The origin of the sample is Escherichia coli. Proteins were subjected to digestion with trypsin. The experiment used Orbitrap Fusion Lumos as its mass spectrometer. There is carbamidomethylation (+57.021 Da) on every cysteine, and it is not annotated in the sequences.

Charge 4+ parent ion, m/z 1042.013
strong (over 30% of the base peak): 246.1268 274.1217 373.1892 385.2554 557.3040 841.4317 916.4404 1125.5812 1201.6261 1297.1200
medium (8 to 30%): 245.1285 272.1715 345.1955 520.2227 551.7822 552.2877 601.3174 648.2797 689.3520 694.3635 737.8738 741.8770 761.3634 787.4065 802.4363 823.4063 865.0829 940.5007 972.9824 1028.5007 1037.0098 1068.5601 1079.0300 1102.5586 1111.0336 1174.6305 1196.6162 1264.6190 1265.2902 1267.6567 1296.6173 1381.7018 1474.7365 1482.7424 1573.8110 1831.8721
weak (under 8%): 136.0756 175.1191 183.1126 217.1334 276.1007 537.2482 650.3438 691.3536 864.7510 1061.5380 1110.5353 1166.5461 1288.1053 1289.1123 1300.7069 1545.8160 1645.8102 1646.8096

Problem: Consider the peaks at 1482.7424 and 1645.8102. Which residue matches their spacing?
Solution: The interval measures 163.0678 and matches tyrosine (Y), residue mass 163.0633.

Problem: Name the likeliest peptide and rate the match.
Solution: CLVPFGLHHIWNVPFQM(+15.99)QIGEYTNAAGQVFHGDIPR (almost certain, 98%)

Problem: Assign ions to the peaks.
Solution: 274.1217: b2, 246.1268: a2, 373.1892: b3, 841.4317: y7, 385.2554: y3, 1125.5812: y10, 916.4404: y17^2+, 1297.1200: y23^2+ isotope, 557.3040: y5, 694.3635: y6, 1573.8110: b13, 272.1715: y2, 1196.6162: y11, 940.5007: y8, 1296.6173: y23^2+, 865.0829: y23^3+ isotope, 1831.8721: y17, 1174.6305: b10, 737.8738: b12^2+, 689.3520: int. PFGLHH, 1111.0336: y20^2+ isotope, 648.2797: int. PFQM(+15.99)Q, 1482.7424: y14, 1267.6567: y12, 345.1955: a3, 972.9824: y18^2+, 1381.7018: y13, 823.4063: y15^2+, 1474.7365: b12, 761.3634: int. PFQM(+15.99)QI, 245.1285: int. PF, 1264.6190: y23-64^2+, 741.8770: y14^2+, 1068.5601: y9, 1028.5007: y19-17^2+, 1037.0098: y19^2+, 520.2227: int. PFQM(+15.99), 864.7510: y23^3+, 276.1007: int. QM(+15.99), 217.1334: int. PF-28, 1646.8096: y15 isotope, 175.1191: y1, 1110.5353: y20^2+, 691.3536: y13^2+, 1545.8160: a13, 136.0756: Imm-Y, 1061.5380: b9, 1645.8102: y15, 1288.1053: y23-17^2+